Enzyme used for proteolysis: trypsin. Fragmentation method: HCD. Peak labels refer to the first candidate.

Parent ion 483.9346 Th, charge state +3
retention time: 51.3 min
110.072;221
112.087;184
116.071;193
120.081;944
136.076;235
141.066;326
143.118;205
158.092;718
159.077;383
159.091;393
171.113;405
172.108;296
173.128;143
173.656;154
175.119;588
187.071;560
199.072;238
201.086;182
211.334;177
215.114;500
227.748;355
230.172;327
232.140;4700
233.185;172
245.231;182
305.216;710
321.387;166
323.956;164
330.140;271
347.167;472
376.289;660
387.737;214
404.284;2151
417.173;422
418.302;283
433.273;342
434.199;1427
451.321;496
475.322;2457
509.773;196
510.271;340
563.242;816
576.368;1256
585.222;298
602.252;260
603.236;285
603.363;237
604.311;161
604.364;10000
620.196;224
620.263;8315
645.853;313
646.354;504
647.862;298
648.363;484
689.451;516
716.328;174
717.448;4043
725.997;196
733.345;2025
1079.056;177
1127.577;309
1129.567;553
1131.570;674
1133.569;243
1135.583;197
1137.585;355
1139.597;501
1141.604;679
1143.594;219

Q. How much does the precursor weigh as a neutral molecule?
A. By the relation M = (m/z − 1.00728) × 3, M is 1448.782 Da.

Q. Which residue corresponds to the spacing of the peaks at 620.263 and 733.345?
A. The spacing of 113.082 matches leucine or isoleucine (L/I), whose residue mass is 113.084.

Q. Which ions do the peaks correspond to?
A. y1 +R (175.12), y2 +G (232.14), y3 +D (347.17), y4 +S (434.20), y5 +E (563.24), y6 +G (620.26), y7 +L (733.35), b1 +(+304.21)-V (404.28), b2 +A (475.32), b3 +E (604.36), b4 +L (717.45), y1-NH3 (158.09), y2-NH3 (215.11), y3-NH3 (330.14), y4-NH3 (417.17), y6-H2O (602.25), y6-NH3 (603.24), y7-NH3 (716.33), a1 (376.29), a3 (576.37), a4 (689.45), int(LG-CO) (143.12), int(GE-CO) (159.08), int(LG) (171.11), int(GE) (187.07), int(AE) (201.09), imm R-NH3 (112.09), tag ion (305.22)

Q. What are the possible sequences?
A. (+304.21)-VAELLGESDGR
Est. probability: 99%
Lower-ranked matches: none

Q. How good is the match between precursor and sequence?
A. Calculation gives m/z 483.9338, hence an error of +1.7 ppm.

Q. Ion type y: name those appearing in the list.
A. y1, y2, y3, y4, y5, y6 and y7.

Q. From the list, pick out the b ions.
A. b1, b2, b3 and b4.